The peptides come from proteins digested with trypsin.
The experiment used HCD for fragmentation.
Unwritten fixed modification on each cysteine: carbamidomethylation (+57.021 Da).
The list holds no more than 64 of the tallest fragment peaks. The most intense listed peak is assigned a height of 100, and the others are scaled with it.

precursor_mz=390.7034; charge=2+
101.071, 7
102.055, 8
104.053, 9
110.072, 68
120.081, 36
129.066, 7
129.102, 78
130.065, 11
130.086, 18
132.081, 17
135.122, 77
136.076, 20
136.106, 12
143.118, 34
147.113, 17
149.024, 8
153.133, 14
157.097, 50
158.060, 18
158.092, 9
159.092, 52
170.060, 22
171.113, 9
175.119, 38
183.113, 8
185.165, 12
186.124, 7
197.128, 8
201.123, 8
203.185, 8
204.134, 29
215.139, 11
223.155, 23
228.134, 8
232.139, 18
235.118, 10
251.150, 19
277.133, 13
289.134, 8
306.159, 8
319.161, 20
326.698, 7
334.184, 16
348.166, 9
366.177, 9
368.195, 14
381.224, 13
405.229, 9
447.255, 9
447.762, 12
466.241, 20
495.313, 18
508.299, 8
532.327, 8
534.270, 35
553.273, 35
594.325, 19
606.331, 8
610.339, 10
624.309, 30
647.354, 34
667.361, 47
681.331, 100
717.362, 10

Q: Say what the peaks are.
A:
120.08,immonium F
129.10,a2
157.10,b2
158.09,y1-NH3
175.12,y1
228.13,b3
466.24,y4
553.27,y5
624.31,y6
681.33,y7

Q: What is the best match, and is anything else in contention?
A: VGASGSFR
Confidence in the match: 0.99
Other candidates: none

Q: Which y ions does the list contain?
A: y1, y4, y5, y6 and y7.